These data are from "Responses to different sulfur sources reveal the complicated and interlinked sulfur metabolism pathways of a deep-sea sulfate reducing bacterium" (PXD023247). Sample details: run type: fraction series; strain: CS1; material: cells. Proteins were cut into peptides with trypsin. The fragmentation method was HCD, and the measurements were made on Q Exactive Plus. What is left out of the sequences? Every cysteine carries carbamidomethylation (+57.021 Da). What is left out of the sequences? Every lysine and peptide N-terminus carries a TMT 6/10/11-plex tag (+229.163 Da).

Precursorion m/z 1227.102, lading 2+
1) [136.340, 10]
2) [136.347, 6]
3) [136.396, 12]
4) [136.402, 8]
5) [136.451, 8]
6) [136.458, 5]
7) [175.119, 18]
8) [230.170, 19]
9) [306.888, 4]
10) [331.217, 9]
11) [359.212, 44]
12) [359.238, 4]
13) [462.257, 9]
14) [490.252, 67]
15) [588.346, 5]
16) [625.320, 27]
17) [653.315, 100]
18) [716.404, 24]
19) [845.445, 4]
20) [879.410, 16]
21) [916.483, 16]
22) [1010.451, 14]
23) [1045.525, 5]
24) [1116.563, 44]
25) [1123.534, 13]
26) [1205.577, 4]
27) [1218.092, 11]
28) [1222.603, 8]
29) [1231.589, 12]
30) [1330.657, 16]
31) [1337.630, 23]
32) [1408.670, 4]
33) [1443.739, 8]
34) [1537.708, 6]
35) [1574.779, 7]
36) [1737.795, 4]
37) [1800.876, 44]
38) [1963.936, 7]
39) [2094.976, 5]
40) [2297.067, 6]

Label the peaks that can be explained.
175.119: y1 | 230.170: intact tag | 331.217: a1 | 359.212: b1 | 359.238: y3 | 462.257: a2 | 490.252: b2 | 588.346: y5 | 625.320: a3 | 653.315: b3 | 716.404: y7 | 845.445: y8 | 879.410: b5 | 916.483: y9 | 1010.451: b6 | 1045.525: y10 | 1116.563: y11 | 1123.534: b7 | 1218.092: precursor-H2O(2+) | 1222.603: b8 | 1231.589: y12 | 1330.657: y13 | 1337.630: b9 | 1408.670: b10 | 1443.739: y14 | 1537.708: b11 | 1574.779: y15 | 1737.795: b13 | 1800.876: y17 | 1963.936: y18

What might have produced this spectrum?
* EMYPEMIVDAEAEGATQALR - firm, 99%

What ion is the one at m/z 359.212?
You are looking at b1 at m/z 359.212, which corresponds to the first residue (E), charge 1+.

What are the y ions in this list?
y1, y3, y5, y7, y8, y9, y10, y11, y12, y13, y14, y15, y17 and y18.

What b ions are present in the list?
b1, b2, b3, b5, b6, b7, b8, b9, b10, b11 and b13.

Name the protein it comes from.
Rubrerythrin family protein (DQK91_17010, A0A6P1ZDZ5), residues 82 to 101.